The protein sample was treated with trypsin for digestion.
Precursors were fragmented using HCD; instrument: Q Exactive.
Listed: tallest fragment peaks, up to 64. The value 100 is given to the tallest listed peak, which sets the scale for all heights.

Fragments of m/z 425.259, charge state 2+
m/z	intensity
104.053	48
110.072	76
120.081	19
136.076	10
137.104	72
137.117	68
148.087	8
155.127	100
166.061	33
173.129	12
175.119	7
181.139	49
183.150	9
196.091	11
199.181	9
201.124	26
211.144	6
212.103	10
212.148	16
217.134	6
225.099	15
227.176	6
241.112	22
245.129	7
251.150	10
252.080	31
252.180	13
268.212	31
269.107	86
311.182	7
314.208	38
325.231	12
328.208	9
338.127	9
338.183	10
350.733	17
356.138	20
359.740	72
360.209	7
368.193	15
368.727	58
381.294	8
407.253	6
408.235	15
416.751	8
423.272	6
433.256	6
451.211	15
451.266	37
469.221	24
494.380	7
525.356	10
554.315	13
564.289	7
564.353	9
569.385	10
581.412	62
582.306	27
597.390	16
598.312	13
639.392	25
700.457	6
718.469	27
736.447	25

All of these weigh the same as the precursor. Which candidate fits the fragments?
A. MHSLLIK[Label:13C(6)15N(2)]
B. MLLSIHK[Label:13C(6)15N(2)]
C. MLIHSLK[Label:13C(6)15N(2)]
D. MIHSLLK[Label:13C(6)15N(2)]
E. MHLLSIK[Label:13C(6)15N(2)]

A, which is MHSLLIK[Label:13C(6)15N(2)]. Matched fragment ions of the b and y series: 11 for A, 4 for B, 6 for C, 8 for D and 7 for E.

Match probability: 0.99
Fragment annotation: 104.053 is imm. M, 110.072 is imm. H, 137.117 is y1-H2O, 155.127 is y1, 173.129 is int. SL-CO, 199.181 is int. LL-CO, 201.124 is int. SL, 225.099 is int. HS, 227.176 is int. LL, 241.112 is a2, 268.212 is y2, 269.107 is b2, 314.208 is int. SLL, 338.127 is b3-H2O, 338.183 is int. HSL, 350.733 is y6-H2O++, 356.138 is b3, 359.740 is y6++, 381.294 is y3, 451.211 is b4-H2O, 451.266 is int. HSLL, 469.221 is b4, 494.380 is y4, 554.315 is a5, 581.412 is y5, 582.306 is b5, 700.457 is y6-H2O, 718.469 is y6